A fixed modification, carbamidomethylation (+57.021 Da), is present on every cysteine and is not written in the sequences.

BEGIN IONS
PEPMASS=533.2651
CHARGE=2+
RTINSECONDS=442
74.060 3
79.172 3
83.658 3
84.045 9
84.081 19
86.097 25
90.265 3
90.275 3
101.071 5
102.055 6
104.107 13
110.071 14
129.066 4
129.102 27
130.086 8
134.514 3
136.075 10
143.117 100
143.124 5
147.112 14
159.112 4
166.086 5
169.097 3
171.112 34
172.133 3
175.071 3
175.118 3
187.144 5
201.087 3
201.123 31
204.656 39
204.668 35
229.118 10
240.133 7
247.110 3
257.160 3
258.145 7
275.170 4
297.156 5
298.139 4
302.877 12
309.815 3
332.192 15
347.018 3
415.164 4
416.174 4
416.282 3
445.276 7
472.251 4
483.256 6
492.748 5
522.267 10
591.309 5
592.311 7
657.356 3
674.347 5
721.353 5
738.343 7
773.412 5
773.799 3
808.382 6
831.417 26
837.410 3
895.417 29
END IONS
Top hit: AVSSQ(deam)M(ox)IGQK
Probability correct: 99%
Mods: deamidation on Q5 and oxidation on M6
Molecular formula: C43H76N12O17S
Precursor error: -1.5 ppm
Explained intensity: 54%
Bond coverage: 8 of 9
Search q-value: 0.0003
From protein: Succinate--CoA ligase [ADP-forming] subunit beta, mitochondrial (Sucla2, Q9Z2I9)
Location: 130-139
Protein's organism: Mus musculus
Neutral mass: 1064.516 Da
Peak annotations: 147.112 -> y1 +K, 275.170 -> y2 +Q, 332.192 -> y3 +G, 445.276 -> y4 +I, 592.311 -> y5 +M(ox), 721.353 -> y6 +Q(deam), 808.382 -> y7 +S, 895.417 -> y8 +S, 171.112 -> b2 +AV, 258.145 -> b3 +S, 129.102 -> y1-H2O, 130.086 -> y1-NH3, 257.160 -> y2-H2O, 657.356 -> y6-CH4SO, 831.417 -> y8-CH4SO, 240.133 -> b3-H2O, 143.117 -> a2, 175.071 -> int SS, 84.045 -> imm(Q-NH3), 84.081 -> imm(K-NH3), 86.097 -> imm(L/I), 101.071 -> imm(Q)

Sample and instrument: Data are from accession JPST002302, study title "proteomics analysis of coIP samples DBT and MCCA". Source species: Mus musculus. Sample details: treatment: anti-MCCA antibody pull-down. Digestion: trypsin. Spectra were recorded on Q Exactive using HCD fragmentation.